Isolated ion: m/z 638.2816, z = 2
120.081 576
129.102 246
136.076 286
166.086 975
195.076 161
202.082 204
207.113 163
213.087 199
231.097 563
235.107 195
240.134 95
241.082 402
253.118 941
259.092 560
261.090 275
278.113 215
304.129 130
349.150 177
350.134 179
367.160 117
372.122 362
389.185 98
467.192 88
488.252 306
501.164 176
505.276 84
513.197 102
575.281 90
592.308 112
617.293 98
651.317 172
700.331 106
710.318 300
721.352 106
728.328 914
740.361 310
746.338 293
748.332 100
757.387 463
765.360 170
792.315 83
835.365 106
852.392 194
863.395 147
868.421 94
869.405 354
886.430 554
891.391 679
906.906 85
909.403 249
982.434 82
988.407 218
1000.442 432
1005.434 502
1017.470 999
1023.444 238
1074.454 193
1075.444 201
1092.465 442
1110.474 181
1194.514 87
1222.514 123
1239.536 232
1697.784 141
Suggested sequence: EEMEKVYNSF 99%
Elemental formula: C56H82N12O20S
Monoisotopic mass: 1274.5489 Da
Precursor mass error: -0.2 ppm
Explained intensity: 76%
Bond coverage: 7 of 9
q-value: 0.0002
Organism: Homo sapiens
Precursor neutral mass: 1274.549 Da
Order not fixed by the main ion series: K5-V6
Identified fragments:
y1 166.086
y2 253.118
y3 367.160
y6 757.387
y7 886.430
y8 1017.470
b2 259.092
b6 746.338
b7 909.403
b8 1023.444
b9 1110.474
y2-H2O 235.107
y3-H2O 349.150
y3-NH3 350.134
y4-NH3 513.197
y6-NH3 740.361
y7-H2O 868.421
y7-NH3 869.405
y8-NH3 1000.442
b2-H2O 241.082
b3-H2O 372.122
b4-H2O 501.164
b6-H2O 728.328
b7-H2O 891.391
b8-H2O 1005.434
b9-H2O 1092.465
a2 231.097
NS internal 202.082
EM internal 261.090
YN internal 278.113
MEK internal 389.185
MEKV internal 488.252
KVYN internal 505.276
imm(F) 120.081
imm(Y) 136.076

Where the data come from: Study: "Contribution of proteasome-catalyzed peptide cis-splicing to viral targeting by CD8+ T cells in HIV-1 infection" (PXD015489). Sampled organism(s): Homo sapiens. Experimental condition: strain: C8166; material: T cell line cells; treatment: uninfected; extract: HLA class I-bound peptides (W6/32 immunoprecipitation). These are peptides measured without any protease digest. Spectrometer: Orbitrap Fusion Lumos.